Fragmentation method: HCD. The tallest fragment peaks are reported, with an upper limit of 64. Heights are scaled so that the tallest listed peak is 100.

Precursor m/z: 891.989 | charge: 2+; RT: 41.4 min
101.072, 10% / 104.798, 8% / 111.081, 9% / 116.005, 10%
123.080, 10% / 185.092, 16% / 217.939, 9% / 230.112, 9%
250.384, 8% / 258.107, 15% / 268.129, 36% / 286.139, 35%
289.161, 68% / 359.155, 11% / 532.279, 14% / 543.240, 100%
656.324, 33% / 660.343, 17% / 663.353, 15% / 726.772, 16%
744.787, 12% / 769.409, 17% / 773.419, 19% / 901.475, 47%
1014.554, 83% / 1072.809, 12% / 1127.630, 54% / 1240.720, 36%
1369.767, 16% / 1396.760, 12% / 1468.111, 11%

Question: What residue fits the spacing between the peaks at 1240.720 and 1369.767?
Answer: Peak-to-peak difference 129.047; matches glutamate (E), residue mass 129.043.

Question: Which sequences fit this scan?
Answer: {"[+42.0106]-AATQELLLQLQKDNR": "99%"}

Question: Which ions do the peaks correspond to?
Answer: 101.072 is immonium Q, 185.092 is b2, 230.112 is int(TQ), 258.107 is int(QE), 268.129 is b3-H2O, 286.139 is b3, 289.161 is y2, 359.155 is int(TQE), 532.279 is y4, 543.240 is b5, 656.324 is b6, 660.343 is y5, 769.409 is b7, 773.419 is y6, 901.475 is y7, 1014.554 is y8, 1240.720 is y10, 1369.767 is y11

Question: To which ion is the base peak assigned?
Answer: It is b5 at m/z 543.240: the first 5 residues (AATQE), charge 1+.